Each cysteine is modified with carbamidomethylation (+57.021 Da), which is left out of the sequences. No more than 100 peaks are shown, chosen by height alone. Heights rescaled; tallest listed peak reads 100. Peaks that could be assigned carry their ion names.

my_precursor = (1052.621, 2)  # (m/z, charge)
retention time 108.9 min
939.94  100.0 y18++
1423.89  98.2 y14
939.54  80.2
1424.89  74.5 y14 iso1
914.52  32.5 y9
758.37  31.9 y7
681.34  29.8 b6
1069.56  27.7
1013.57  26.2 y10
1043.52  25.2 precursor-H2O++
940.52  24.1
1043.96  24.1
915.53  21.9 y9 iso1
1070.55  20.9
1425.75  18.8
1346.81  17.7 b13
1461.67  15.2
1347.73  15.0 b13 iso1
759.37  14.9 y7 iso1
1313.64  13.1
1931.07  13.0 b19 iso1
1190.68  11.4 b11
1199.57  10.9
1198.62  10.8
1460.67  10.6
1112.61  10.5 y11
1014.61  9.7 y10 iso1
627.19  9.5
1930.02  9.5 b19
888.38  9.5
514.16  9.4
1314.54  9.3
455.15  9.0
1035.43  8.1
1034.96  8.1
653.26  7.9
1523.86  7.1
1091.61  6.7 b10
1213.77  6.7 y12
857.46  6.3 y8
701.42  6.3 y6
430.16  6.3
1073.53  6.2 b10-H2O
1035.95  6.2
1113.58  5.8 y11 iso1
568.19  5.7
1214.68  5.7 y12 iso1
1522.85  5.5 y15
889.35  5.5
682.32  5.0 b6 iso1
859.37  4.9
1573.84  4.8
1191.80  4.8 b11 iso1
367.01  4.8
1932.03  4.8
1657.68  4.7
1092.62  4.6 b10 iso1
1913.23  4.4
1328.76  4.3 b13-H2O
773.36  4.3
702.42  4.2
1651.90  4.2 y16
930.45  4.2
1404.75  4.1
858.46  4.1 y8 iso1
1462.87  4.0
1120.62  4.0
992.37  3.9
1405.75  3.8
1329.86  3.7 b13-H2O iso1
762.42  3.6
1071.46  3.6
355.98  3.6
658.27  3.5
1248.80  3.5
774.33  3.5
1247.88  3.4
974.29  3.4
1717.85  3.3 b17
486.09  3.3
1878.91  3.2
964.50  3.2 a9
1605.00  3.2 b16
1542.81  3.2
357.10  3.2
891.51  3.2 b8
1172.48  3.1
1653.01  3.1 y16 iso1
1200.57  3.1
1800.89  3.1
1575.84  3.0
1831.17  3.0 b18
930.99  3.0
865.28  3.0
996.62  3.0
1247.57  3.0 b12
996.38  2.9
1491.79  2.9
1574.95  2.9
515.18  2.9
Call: ILPEEVPLTVVGVGSNILVR - almost certain, 99%
Molecular formula: C96H166N24O28; Calculated monoisotopic mass: 2103.2303 Da; Backbone bonds with an ion: 15 of 19; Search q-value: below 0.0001

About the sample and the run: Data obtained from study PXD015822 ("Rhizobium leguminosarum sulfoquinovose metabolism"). The sample was prepared from Rhizobium cf. leguminosarum. The enzyme used for digestion was trypsin. Spectra were acquired by CID fragmentation; the instrument was LTQ Orbitrap Elite. The fragment scans are low resolution (about ±0.5 m/z).